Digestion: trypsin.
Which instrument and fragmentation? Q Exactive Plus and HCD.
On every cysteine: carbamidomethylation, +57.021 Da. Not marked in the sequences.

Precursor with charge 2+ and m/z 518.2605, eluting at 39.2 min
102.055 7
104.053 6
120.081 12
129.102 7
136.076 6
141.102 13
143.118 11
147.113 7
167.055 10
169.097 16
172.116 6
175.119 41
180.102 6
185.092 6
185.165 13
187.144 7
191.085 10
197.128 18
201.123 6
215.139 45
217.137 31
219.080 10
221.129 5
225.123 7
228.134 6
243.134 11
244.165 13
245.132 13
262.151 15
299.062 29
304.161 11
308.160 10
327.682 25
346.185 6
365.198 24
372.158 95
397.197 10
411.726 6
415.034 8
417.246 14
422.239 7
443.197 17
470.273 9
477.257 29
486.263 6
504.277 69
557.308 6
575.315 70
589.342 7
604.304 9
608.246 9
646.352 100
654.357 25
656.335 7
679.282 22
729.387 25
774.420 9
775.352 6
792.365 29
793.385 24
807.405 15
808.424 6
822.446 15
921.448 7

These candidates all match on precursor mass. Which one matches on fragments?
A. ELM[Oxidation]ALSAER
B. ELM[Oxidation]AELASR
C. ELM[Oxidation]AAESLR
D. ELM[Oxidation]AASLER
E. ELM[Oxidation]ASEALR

Answer D: ELM[Oxidation]AASLER. Matches among the b and y ions: 7 for A, 7 for B, 7 for C, 9 for D and 6 for E.

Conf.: 99%
Peak identities:
a1+ 102.055
imm M 104.053
y1+ 175.119
internal M[Oxidation]A-CO 191.085
internal SL 201.123
a2+ 215.139
internal M[Oxidation]A 219.080
b2-H2O+ 225.123
b2+ 243.134
y2+ 304.161
y7-CH4SO++ 365.198
b3-H2O+ 372.158
y7++ 397.197
y3+ 417.246
b4-H2O+ 443.197
y4-H2O+ 486.263
y4+ 504.277
y5-H2O+ 557.308
y5+ 575.315
y6+ 646.352
y7-CH4SO+ 729.387
y7+ 793.385